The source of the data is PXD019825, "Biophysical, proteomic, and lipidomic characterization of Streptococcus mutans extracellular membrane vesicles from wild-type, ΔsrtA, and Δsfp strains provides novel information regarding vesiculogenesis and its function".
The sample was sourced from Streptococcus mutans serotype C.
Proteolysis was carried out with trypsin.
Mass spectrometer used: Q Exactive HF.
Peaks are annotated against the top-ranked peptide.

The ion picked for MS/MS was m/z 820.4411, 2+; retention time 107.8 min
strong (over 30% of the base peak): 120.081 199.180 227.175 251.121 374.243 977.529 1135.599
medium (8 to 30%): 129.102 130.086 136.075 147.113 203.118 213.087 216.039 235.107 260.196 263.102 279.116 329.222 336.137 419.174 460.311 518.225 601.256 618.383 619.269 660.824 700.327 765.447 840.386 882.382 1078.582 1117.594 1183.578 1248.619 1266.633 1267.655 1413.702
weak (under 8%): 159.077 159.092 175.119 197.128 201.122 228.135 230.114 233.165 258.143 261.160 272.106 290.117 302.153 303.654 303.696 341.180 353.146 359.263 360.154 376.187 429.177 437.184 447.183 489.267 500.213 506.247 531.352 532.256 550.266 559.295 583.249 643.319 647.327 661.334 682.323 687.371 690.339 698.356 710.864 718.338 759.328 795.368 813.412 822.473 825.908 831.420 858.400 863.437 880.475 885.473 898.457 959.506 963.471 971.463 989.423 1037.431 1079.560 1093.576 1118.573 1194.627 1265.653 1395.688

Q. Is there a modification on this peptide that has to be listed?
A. No, there is none to report.

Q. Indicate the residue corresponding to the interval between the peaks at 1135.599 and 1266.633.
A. The gap comes to 131.034. The residue that fits is methionine (M), residue mass 131.040.

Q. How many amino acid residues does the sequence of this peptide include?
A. 15 residues long.

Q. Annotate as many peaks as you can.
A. 120.081 (imm(F)), 129.102 (y(1)-18), 130.086 (y(1)-17), 147.113 (y(1)), 159.077 (int. GT), 199.180 (a(2)), 201.122 (int. TV), 213.087 (int. PD), 227.175 (b(2)), 233.165 (int. IF-28), 235.107 (int. FS), 251.121 (int. FM-28), 260.196 (y(2)), 261.160 (int. IF), 263.102 (int. DF), 272.106 (int. MGT-18), 279.116 (int. FM), 290.117 (int. MGT), 336.137 (int. FMG), 359.263 (y(3)), 360.154 (int. PDF), 374.243 (b(3)), 437.184 (int. FMGT), 447.183 (int. PDFS), 460.311 (y(4)), 489.267 (y(9)^2), 518.225 (int. PDFSA), 531.352 (y(5)), 559.295 (y(11)-18^2), 618.383 (y(6)), 619.269 (int. PDFSAT), 698.356 (y(13)-18^2), 765.447 (y(7)), 880.475 (y(8)), 959.506 (y(9)-18), 977.529 (y(9)), 1078.582 (y(10)), 1117.594 (y(11)-18), 1118.573 (y(11)-17), 1135.599 (y(11)), 1248.619 (y(12)-18), 1266.633 (y(12)), 1395.688 (y(13)-18), 1413.702 (y(13))

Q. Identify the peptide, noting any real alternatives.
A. LIFMGTPDFSATVLK
Probability correct: 99%

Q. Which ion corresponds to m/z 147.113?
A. At m/z 147.113 the ion is y(1), which denotes the last residue (K), charge 1+.

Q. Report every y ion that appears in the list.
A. y1, y2, y3, y4, y5, y6, y7, y8, y9, y10, y11, y12 and y13.

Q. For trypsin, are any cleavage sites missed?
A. None.

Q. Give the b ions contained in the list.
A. b2 and b3.